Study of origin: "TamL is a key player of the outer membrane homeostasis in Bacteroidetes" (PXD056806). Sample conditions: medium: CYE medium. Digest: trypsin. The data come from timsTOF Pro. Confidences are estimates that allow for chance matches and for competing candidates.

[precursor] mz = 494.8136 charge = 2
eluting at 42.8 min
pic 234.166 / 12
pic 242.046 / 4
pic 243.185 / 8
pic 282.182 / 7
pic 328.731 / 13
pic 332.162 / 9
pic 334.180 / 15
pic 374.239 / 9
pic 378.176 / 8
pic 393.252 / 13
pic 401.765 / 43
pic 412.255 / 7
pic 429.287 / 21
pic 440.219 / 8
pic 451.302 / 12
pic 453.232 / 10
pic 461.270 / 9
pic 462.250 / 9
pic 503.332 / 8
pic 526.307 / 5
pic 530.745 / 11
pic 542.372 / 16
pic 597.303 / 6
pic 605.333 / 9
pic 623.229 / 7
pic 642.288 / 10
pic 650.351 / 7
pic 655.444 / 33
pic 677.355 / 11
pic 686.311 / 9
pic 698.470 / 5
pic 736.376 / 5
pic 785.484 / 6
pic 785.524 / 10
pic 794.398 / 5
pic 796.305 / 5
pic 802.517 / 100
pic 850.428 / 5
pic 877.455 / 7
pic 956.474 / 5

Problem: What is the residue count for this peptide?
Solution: It contains 9 residues.

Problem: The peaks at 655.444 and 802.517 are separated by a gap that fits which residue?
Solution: The gap comes to 147.073. The residue that fits is phenylalanine (F), residue mass 147.068.

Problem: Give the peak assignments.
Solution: 334.180: b3 | 393.252: b7^2 | 401.765: y7^2 | 412.255: y4-NH3 | 429.287: y4 | 451.302: y8^2 | 542.372: y5 | 655.444: y6 | 785.484: b7 | 802.517: y7

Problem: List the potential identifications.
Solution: SVFLLKPGK
Probability: 99%
Other candidates: n/a